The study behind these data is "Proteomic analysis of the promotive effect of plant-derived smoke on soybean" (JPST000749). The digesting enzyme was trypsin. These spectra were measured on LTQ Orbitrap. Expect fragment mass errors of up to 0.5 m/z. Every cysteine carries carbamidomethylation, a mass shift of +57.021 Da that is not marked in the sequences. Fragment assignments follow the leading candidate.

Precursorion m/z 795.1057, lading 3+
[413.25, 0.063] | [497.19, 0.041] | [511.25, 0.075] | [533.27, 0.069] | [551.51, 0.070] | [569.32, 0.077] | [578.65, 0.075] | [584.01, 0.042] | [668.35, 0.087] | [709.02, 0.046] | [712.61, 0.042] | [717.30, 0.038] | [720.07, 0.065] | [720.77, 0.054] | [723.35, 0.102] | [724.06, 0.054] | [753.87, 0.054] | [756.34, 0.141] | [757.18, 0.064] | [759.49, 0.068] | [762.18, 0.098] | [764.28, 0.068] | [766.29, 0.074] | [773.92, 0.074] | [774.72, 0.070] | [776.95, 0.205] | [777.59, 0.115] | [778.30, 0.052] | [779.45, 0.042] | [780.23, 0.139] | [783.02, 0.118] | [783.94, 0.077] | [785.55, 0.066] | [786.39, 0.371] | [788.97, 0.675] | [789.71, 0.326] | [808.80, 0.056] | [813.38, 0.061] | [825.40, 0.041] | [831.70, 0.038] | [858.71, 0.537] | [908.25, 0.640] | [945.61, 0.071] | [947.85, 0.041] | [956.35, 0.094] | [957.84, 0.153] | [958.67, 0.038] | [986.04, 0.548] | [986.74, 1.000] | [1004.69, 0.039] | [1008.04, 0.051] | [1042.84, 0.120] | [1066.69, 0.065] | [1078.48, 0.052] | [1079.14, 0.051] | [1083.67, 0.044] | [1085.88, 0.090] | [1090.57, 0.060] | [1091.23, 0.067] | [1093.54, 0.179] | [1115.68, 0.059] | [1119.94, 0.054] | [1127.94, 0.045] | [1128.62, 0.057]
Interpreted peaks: b4 413.25; y5 511.25; b6 569.32; b7 668.35; y13 2+ 720.07; b14 2+ 756.34; y7 759.49; y14 2+ 776.95; parent-H2O 3+ 788.97; y15 2+ 858.71; y16 2+ 908.25; b9 945.61; b18-H2O 2+ 956.35; y17 2+ 957.84; y18 2+ 986.04; y19 2+ 1042.84; b20 2+ 1090.57; y20 2+ 1093.54; y10 1115.68
Ranked matches:
- TPTIGVVYNPIINELFTGIHGK (99%)
Chemical formula: C111H175N27O31
Calculated monoisotopic mass: 2382.2947 Da
Precursor mass error: +0.2 ppm
Bond coverage: 13 of 21
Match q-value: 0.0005
Precursor neutral mass: 2382.295 Da
Residues whose order the peaks leave open: T1-P2, P10-I12, N13-E14, F16-T17, G18-H20, G21-K22